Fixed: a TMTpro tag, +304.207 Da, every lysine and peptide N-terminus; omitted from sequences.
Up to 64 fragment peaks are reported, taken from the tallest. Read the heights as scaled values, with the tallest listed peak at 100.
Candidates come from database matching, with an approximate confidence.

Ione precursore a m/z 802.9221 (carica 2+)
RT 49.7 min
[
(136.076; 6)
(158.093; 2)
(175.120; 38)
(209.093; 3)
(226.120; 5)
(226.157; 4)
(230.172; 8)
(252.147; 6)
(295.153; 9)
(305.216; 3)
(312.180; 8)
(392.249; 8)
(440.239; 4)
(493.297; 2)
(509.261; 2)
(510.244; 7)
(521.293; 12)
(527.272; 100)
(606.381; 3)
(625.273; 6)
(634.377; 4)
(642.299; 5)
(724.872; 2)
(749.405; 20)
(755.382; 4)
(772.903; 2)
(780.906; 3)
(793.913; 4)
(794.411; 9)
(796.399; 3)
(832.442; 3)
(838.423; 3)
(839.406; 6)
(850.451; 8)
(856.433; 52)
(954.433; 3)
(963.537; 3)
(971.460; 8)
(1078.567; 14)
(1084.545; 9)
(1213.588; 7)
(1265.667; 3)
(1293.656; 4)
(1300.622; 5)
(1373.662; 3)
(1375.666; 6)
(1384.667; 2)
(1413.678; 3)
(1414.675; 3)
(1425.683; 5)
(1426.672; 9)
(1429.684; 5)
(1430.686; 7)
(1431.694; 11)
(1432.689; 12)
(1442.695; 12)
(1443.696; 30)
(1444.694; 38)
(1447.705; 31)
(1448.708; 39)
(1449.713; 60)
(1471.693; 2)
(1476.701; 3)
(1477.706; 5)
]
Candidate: SELDTIDSQHR
Confidence: very strong, 99%
Chemical formula: C60[13C]7H110N18[15N]2O25; Monoisotopic mass: 1603.8127 Da; Precursor error: +10.6 ppm; Bonds covered: 10 of 10; Order not shown by the fragments: none
Fragment matches:
* 158.093 = y1-NH3+
* 175.120 = y1+
* 295.153 = y2-NH3+
* 305.216 = intact tag
* 312.180 = y2+
* 392.249 = b1+
* 440.239 = y3+
* 493.297 = a2+
* 509.261 = y4-H2O+
* 510.244 = y4-NH3+
* 521.293 = b2+
* 527.272 = y4+
* 606.381 = a3+
* 625.273 = y5-NH3+
* 634.377 = b3+
* 642.299 = y5+
* 749.405 = b4+
* 755.382 = y6+
* 793.913 = precursor-H2O++
* 794.411 = precursor-NH3++
* 832.442 = b5-H2O+
* 838.423 = y7-H2O+
* 839.406 = y7-NH3+
* 850.451 = b5+
* 856.433 = y7+
* 954.433 = y8-NH3+
* 963.537 = b6+
* 971.460 = y8+
* 1078.567 = b7+
* 1084.545 = y9+
* 1213.588 = y10+
* 1265.667 = a9+
* 1293.656 = b9+
* 1413.678 = b10-NH3+
* 1414.675 = b10-NH3+ 13C

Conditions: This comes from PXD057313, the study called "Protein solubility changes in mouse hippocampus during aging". The sample was sourced from Mus musculus. Experimental condition: run type: fraction series; material: hippocampus; fraction: 14. Proteolysis was carried out with trypsin. Instrument used: Orbitrap Exploris 480. Fragmentation used: HCD.